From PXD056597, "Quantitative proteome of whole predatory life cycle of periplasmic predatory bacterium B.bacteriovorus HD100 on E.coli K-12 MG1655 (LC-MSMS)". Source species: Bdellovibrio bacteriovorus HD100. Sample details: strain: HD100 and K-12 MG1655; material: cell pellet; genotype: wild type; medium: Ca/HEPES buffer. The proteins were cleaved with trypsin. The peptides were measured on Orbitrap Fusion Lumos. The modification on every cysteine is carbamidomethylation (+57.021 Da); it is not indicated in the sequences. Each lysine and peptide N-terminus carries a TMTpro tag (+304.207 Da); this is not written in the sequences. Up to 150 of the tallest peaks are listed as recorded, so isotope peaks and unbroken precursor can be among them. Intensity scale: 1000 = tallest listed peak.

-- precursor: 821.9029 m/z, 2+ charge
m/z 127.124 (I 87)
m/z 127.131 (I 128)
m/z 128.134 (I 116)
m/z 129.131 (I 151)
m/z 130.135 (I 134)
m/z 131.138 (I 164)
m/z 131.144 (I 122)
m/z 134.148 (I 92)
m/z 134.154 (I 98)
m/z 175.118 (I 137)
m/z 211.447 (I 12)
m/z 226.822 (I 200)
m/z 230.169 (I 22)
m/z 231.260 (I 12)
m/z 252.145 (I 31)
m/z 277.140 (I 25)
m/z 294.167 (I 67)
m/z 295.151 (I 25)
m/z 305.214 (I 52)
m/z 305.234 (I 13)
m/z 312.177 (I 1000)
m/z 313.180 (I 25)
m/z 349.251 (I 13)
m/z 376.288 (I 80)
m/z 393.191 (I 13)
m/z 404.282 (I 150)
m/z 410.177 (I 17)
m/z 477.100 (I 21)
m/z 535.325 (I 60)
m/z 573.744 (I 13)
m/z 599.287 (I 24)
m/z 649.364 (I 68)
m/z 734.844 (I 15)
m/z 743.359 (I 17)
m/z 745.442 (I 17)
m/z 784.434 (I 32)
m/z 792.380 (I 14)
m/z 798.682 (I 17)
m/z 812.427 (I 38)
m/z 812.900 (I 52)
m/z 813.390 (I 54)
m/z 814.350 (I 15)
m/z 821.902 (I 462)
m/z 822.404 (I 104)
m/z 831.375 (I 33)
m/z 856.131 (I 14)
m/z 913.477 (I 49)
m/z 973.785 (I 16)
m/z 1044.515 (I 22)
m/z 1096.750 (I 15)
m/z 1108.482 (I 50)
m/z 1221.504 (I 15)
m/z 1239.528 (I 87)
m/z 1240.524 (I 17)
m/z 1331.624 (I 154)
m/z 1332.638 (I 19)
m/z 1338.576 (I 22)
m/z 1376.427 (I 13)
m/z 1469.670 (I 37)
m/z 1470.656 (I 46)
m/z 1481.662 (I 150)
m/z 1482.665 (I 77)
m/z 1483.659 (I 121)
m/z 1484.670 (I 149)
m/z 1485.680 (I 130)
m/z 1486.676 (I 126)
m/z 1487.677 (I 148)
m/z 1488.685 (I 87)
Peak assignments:
| m/z | ion |
|---|---|
| 175.118 | y1 +R |
| 312.177 | y2 +H |
| 599.287 | y5 +TAD |
| 831.375 | y7 +TM |
| 1108.482 | y9 +NY |
| 1239.528 | y10 +M |
| 404.282 | b1 +V |
| 535.325 | b2 +M |
| 649.364 | b3 +N |
| 812.427 | b4 +Y |
| 913.477 | b5 +T |
| 1044.515 | b6 +M |
| 1331.624 | b9 +TAD |
| 734.844 | b10++ +H |
| 294.167 | y2-H2O |
| 295.151 | y2-NH3 |
| 410.177 | y3-NH3 |
| 814.350 | y7-NH3 |
| 1221.504 | y10-H2O |
| 376.288 | a1 |
| 784.434 | a4 |
| 812.900 | p-H2O++ |
| 813.390 | p-NH3++ |
| 821.902 | p++ |
| 305.214 | tag ion |
| 127.124 | reporter |
| 127.131 | reporter |
| 128.134 | reporter |
| 129.131 | reporter |
| 130.135 | reporter |
| 131.138 | reporter |
| 131.144 | reporter |
| 134.148 | reporter |
| 134.154 | reporter |
| 313.180 | y2 isotope |
| 822.404 | p++ isotope |
| 1240.524 | y10 isotope |
| 1332.638 | b9 isotope |
Match: VMNYTMTADHR (confidence 99%)
Modified residues: only the fixed ones
Elemental formula: C63[13C]7H112N18[15N]2O21S2
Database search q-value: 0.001
Taxon: Bdellovibrio bacteriovorus
Precursor neutral mass: 1641.791 Da